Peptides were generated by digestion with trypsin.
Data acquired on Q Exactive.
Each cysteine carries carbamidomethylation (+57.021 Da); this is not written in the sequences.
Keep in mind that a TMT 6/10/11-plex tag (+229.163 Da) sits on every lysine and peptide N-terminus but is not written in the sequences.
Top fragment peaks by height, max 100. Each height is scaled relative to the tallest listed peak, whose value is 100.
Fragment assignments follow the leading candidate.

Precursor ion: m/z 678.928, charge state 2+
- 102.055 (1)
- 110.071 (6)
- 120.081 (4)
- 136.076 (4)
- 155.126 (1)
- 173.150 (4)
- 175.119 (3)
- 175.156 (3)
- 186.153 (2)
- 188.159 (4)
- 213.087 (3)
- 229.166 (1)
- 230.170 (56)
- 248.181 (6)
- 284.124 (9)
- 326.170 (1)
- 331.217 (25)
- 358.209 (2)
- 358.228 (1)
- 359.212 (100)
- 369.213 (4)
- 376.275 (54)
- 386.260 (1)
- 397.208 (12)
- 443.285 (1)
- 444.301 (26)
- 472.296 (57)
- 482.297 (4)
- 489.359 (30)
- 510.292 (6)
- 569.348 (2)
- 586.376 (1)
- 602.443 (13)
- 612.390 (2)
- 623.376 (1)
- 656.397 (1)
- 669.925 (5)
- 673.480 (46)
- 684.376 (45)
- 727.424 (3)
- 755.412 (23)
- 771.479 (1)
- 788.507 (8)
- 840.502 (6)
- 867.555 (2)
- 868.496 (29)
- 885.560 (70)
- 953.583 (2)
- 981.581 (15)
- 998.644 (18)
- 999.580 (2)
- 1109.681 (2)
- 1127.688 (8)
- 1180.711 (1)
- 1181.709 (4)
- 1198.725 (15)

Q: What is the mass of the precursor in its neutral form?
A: 1355.841 Da; that is (m/z − 1.00728) times 2.

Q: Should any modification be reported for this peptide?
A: None to report.

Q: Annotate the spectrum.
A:
imm. E: 102.055
internal PD: 213.087
intact tag: 230.170
internal PDA: 284.124
internal LPD: 326.170
a1+: 331.217
b1+: 359.212
y1+: 376.275
internal LPDA: 397.208
y6++: 443.285
a2+: 444.301
b2+: 472.296
y2+: 489.359
internal PDALI: 510.292
b3+: 569.348
y3+: 602.443
precursor-H2O++: 669.925
y4+: 673.480
b4+: 684.376
b5+: 755.412
y5-NH3+: 771.479
y5+: 788.507
a6+: 840.502
y6-H2O+: 867.555
b6+: 868.496
y6+: 885.560
a7+: 953.583
b7+: 981.581
y7+: 998.644

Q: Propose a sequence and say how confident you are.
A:
1. ELPDALIK - high, 99%

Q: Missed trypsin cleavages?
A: No site was missed.

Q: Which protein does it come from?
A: Diacylglycerol kinase (dagK, Q99SY8), residues 21 to 28.

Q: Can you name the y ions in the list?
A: y1, y2, y3, y4, y5, y6 and y7.

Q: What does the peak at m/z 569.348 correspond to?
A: The ion observed at m/z 569.348 is b3+. It represents the first 3 residues (ELP), charge 1+.